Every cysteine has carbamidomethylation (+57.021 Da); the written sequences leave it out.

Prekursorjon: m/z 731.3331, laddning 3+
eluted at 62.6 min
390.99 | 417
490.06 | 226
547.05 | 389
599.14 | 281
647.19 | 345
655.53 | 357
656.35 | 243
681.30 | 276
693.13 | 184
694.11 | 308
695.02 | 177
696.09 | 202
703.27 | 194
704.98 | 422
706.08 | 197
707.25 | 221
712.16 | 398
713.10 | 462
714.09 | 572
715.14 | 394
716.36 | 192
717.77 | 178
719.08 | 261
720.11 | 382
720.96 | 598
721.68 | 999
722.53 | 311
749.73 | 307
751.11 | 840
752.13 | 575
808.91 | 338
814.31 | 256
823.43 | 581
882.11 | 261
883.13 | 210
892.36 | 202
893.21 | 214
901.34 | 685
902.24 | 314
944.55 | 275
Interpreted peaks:
390.99  y3 +SER
490.06  y4 +V
547.05  y5 +G
694.11  y6 +F
751.11  y7 +G
882.11  y8 +M
655.53  b12^2
721.68  b13^2 +M
749.73  b14^2 +G
823.43  b15^2 +F
901.34  b17^2 +GV
892.36  b17-H2O^2
599.14  y11^2 or b11^2
814.31  b15-H2O^2 or y14^2
695.02  y6 M+1
Match: IHGNSGDQWSDLMGFGVSER
Confidence in the match: 99%
Could also be: none close
Intensity explained: 44%; Cleavages seen: 6 of 19

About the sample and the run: Enzyme used for proteolysis: trypsin. Ions fragmented via CID. Fragment masses are of low resolution, good to about 0.5 m/z.